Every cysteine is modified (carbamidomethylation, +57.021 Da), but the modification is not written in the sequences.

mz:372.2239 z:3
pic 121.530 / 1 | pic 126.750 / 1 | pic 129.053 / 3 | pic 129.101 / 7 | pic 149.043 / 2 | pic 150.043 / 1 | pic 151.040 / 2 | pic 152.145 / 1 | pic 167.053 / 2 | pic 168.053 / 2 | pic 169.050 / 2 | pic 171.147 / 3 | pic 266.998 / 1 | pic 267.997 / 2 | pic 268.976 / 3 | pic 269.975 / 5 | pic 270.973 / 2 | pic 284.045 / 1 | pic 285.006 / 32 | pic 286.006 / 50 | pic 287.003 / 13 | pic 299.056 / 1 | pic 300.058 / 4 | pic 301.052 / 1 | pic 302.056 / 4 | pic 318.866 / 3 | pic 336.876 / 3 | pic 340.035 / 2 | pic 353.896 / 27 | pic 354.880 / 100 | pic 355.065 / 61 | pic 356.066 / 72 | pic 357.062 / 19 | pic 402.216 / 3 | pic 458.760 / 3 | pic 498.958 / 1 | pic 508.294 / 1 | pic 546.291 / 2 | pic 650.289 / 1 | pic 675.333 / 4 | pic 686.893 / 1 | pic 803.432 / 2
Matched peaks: 129.101 = y1-H2O+ | 171.147 = a2+ | 402.216 = y7++ | 458.760 = y8++ | 508.294 = y9++ | 546.291 = y5+ | 675.333 = y6+ | 803.432 = y7+
Candidates, best first:
* VVIKEEGGRK | 0.90
PTMs: none | Chemical formula: C48H87N15O15 | Monoisotopic mass: 1113.6506 Da | Precursor mass error: -0.7 ppm | Bond coverage: 5 of 9 | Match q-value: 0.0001 | Observed mass: 1113.650 Da | Order not fixed by the main ion series: E6-K10

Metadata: The sample under study is from Arabidopsis thaliana. The protease here was trypsin. Data were collected with HCD fragmentation on Orbitrap Exploris 480.